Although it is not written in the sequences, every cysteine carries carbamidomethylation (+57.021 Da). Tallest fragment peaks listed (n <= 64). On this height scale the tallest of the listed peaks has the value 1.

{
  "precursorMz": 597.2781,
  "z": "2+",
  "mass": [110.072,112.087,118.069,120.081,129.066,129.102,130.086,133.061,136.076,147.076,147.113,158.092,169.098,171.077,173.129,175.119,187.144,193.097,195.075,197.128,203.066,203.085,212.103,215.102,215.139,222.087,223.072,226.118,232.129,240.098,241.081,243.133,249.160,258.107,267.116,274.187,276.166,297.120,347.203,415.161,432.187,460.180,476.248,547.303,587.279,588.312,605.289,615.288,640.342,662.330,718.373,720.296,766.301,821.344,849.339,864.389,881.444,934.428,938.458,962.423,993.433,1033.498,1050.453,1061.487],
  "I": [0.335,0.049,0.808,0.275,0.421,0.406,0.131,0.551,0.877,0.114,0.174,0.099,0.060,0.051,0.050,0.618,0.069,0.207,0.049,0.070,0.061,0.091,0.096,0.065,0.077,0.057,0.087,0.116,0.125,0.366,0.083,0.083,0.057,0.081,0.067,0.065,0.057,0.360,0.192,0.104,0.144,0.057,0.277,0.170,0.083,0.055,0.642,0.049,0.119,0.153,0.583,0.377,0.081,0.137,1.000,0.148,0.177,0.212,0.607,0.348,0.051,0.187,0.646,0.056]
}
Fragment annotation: 133.061 (y1), 232.129 (y2), 720.296 (b6), 849.339 (b7), 962.423 (b8), 1061.487 (b9), 215.102 (y2-NH3), 821.344 (a7), 934.428 (a8), 1033.498 (a9), 112.087 (imm R-NH3)
Assignment: RTEMSDEIVN
Assignment confidence: 0.65
Close rivals: something else (0.35)

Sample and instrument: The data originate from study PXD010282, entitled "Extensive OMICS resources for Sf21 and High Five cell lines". Species in the dataset: Spodoptera frugiperda and Trichoplusia ni. The sample: strain: Sf21; material: cells; extract: tryptic peptides, high pH reversed-phase prefractionated; method: MaxQuant Andromeda peak list, HCD FTMS. Digestion: trypsin. Fragment m/z values are singly charged equivalents where a charge could be assigned, and as recorded otherwise.